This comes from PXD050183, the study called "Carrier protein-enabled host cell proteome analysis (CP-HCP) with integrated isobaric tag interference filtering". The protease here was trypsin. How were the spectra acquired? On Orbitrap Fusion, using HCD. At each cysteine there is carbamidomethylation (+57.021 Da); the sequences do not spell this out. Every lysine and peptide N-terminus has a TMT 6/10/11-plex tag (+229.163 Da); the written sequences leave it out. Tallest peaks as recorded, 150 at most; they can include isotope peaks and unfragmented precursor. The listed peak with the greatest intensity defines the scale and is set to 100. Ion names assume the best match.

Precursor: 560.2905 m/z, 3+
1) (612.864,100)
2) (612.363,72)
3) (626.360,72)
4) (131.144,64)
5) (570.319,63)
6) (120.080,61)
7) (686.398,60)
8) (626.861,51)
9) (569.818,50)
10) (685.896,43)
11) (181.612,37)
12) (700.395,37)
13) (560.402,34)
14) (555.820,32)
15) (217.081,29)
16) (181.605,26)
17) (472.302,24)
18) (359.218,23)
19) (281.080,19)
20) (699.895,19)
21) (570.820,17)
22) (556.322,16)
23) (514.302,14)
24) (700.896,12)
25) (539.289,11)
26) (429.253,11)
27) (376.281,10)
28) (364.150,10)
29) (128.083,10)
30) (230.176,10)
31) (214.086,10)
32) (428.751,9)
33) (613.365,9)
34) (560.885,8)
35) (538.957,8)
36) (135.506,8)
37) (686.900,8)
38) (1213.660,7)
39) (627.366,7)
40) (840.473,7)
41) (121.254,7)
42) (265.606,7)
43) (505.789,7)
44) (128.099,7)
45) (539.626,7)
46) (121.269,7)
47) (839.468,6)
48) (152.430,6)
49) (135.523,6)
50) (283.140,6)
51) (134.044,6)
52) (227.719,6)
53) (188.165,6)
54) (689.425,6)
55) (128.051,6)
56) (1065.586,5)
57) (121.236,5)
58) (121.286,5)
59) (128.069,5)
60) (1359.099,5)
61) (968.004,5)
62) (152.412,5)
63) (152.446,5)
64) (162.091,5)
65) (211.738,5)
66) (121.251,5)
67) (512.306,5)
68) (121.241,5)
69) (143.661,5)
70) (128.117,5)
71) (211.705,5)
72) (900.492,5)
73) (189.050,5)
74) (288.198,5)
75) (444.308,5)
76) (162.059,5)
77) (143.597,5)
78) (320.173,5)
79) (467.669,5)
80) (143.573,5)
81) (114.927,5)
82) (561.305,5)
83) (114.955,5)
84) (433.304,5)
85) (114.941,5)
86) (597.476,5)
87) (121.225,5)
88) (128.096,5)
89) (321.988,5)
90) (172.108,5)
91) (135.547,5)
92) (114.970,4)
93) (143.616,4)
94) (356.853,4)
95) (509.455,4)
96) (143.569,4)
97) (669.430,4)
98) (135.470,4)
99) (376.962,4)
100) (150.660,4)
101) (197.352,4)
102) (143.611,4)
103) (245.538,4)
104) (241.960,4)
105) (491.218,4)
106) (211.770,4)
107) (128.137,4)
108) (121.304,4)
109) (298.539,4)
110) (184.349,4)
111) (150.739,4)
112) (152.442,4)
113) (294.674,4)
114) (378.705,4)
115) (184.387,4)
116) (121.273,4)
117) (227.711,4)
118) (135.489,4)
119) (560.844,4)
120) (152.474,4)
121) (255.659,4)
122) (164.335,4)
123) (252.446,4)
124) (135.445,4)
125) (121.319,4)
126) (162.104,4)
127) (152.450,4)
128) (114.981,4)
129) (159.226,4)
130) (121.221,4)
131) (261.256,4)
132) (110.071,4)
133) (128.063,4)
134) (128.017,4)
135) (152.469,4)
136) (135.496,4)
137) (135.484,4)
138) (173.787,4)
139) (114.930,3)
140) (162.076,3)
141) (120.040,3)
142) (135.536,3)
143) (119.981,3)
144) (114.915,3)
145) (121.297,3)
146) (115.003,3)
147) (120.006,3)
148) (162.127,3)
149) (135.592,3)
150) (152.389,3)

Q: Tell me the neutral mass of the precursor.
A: 1677.850 Da, obtained as 3 × (m/z − 1.00728).

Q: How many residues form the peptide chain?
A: 12 residues in total.

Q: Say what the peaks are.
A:
  134.044 y1 +D
  281.080 y2 +M(+15.99)
  359.218 b1 +E
  472.302 b2 +I
  700.395 b4 +PM
  428.751 b5^2 +R
  505.789 b7^2 +PG
  569.818 b8^2 +Q
  626.360 b9^2 +L
  699.895 b10^2 +F
  217.081 y2-CH4SO
  364.150 y3-CH4SO
  839.468 b5-NH3
  444.308 a2
  538.957 p-CH4SO^3
  283.140 int. PGQ
  120.080 imm F
  128.137 tag reporter
  131.144 tag reporter
  539.289 p-CH4SO^3 13C
  539.626 p-CH4SO^3 13C2
  570.319 b8^2 13C
  570.820 b8^2 13C2
  626.861 b9^2 13C
  627.366 b9^2 13C2

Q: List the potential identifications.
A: EIPMRPGQLFM(+15.99)D
Confidence: confident

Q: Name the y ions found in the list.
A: y1 and y2.

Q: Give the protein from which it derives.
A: Glutamate decarboxylase alpha (gadA, P58228), residues 179 to 190 (other genes whose proteins hold it: 1).

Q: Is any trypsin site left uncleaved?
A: Count: 0.